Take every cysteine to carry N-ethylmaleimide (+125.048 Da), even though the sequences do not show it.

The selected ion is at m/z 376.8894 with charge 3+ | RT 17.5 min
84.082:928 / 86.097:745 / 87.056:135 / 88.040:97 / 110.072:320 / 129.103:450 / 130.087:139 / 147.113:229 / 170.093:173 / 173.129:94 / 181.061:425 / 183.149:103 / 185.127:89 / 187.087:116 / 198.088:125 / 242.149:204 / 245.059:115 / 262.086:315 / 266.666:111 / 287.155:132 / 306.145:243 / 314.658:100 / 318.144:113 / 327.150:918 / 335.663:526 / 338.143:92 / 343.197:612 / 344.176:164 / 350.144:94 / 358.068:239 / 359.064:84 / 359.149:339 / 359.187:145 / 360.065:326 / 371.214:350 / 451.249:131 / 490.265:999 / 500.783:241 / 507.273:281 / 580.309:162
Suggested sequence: KVLAHGFTQK (almost certain, 99%)
PTMs: none | Theoretical neutral mass: 1127.6451 Da | Explained intensity: 37% | Backbone bonds with an ion: 5 of 9 | Organism: Drosophila melanogaster | Observed mass: 1127.646 Da | Stretches of unproven order: L3-A4, G6-Q9
Matched peaks:
- 84.082: imm. K-NH3
- 86.097: imm. L/I
- 129.103: y1-H2O
- 371.214: p-NH3+++
- 110.072: imm. H
- 306.145: internal GFT
- 500.783: y9++
- 147.113: y1
- 580.309: y5
- 359.187: y6++
- 130.087: y1-NH3
- 451.249: y8++
- 266.666: b5-NH3++

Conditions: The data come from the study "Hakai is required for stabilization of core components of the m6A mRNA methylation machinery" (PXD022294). Organism(s): Drosophila melanogaster. Sample details: strain: S2R+; material: cells; silac mix: Hakai knockdown (heavy) vs lacZ control knockdown (light), forward. For digestion, trypsin was used. Acquisition details: instrument Q Exactive Plus, fragmentation HCD.